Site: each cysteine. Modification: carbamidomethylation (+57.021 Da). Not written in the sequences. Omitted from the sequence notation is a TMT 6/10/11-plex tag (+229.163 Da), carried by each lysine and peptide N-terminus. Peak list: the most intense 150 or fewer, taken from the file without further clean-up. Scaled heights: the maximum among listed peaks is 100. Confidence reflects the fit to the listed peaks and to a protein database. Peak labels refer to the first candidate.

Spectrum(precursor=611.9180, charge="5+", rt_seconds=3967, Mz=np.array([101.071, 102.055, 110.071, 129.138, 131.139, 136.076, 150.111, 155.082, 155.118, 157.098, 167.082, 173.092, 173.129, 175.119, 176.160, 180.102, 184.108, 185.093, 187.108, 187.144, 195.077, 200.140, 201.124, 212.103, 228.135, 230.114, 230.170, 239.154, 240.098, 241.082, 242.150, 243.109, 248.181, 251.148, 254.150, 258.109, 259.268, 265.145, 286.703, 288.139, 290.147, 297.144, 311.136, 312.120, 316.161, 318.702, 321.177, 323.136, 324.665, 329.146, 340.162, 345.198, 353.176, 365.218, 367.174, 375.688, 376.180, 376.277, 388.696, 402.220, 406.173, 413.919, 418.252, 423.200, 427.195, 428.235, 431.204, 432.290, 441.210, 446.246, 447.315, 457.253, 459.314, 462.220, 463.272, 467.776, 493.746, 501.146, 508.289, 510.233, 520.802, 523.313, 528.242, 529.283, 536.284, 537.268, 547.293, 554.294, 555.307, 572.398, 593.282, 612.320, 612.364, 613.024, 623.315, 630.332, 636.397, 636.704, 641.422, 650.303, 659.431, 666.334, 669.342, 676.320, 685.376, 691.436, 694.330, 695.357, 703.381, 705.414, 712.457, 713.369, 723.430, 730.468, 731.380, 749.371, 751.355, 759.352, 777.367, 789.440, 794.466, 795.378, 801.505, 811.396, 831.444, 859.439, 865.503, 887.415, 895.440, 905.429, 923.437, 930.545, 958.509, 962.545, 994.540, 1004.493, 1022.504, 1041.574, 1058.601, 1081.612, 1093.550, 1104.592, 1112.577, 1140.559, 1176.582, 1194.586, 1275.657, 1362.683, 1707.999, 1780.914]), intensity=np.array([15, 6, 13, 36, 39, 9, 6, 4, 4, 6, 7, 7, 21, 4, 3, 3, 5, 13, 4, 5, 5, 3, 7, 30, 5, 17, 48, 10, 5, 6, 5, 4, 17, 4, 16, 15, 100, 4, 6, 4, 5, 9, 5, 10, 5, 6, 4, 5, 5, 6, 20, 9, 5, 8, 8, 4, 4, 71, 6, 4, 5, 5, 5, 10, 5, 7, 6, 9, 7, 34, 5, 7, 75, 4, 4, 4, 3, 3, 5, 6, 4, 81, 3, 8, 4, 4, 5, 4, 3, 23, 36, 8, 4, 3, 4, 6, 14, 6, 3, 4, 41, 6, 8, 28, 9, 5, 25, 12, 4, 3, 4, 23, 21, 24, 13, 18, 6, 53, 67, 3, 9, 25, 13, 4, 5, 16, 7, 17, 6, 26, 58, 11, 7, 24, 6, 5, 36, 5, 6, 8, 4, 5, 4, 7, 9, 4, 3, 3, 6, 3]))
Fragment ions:
101.071: imm Q
102.055: imm E
129.138: tag reporter
131.139: tag reporter
212.103: internal AAS-H2O
230.114: internal AAS
230.170: whole tag
286.703: y3-CH4SO++
311.136: internal QEA-H2O
318.702: y3++
329.146: internal QEA
340.162: internal PNQ
345.198: b1+
376.277: y1+
418.252: a2+
427.195: internal SPNQ
428.235: b2-H2O+
441.210: internal PNQT
446.246: b2+
459.314: y2-CH4SO+
523.313: y2+
529.283: b3-CH4SO+
554.294: internal PNQTI
572.398: y3-CH4SO+
593.282: b3+
630.332: b4-CH4SO+
636.397: y3+
659.431: y4-CH4SO+
666.334: a4+
676.320: b4-H2O+
694.330: b4+
705.414: y4-H2O+
723.430: y4+
730.468: y5-CH4SO+
731.380: b5-CH4SO+
777.367: b5-H2O+
794.466: y5+
795.378: b5+
801.505: y6-CH4SO+
859.439: b6-CH4SO+
865.503: y6+
895.440: a6+
905.429: b6-H2O+
923.437: b6+
930.545: y7-CH4SO+
958.509: b7-CH4SO+
994.540: y7+
1004.493: b7-H2O+
1022.504: b7+
1058.601: y8-CH4SO+
1093.550: b8+
1104.592: y8-H2O+
1176.582: b9-H2O+
1194.586: b9+
1275.657: b10-H2O+
1362.683: b11-H2O+
Call: DTM[+15.9949]TTQVATVSPNQTIQEAASLM[+15.9949]K - 0.99
Elemental formula: C122[13C]8H221N31[15N]2O46S2
Calculated mass: 3054.5619 Da
Error: -2.7 ppm
Bond coverage: 16 of 23
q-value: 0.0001
From protein: CBS domain-containing protein YhcV (yhcV, P54606)
Organism: Bacillus subtilis
Order not fixed by the main ion series: V10-Q17

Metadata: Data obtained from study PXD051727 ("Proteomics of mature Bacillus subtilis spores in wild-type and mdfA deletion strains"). Taxon: Bacillus subtilis PY79. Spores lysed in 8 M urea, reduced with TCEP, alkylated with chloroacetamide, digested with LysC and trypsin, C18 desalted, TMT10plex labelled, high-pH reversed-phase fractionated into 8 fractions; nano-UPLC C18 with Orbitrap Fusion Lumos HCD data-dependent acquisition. Sample conditions: strain: PY79; material: mature spores; extract: high pH reversed-phase peptide fraction; fraction: 4. The protease used was trypsin.